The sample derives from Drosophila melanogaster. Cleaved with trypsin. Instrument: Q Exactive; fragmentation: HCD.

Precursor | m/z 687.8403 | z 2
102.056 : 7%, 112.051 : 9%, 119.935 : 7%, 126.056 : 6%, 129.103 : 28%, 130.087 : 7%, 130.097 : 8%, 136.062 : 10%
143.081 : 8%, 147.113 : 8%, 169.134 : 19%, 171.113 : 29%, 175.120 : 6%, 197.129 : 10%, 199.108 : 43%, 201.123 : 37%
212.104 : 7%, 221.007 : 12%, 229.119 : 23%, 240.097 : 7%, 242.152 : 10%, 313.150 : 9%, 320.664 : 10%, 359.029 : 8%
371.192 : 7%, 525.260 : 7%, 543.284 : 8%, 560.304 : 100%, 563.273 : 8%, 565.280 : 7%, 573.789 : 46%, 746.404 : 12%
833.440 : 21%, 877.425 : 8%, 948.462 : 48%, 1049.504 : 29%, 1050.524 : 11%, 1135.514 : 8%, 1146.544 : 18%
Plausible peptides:
- VEPTN[Deamidated]SSVPNTTK	99%
Precursor mass error: -1.0 ppm | Neutral mass: 1373.666 Da
Peaks accounted for:
  102.056 immonium E
  129.103 y1-H2O
  130.087 y1-NH3
  147.113 y1
  169.134 internal VP-CO
  171.113 internal PT-CO
  197.129 internal VP
  199.108 internal PT
  201.123 a2
  212.104 internal PN
  229.119 b2
  313.150 internal PNT
  371.192 internal SSVP
  525.260 y10 2+
  543.284 y5-NH3
  560.304 y5
  565.280 y11-NH3 2+
  573.789 y11 2+
  746.404 y7
  833.440 y8
  948.462 y9
  1049.504 y10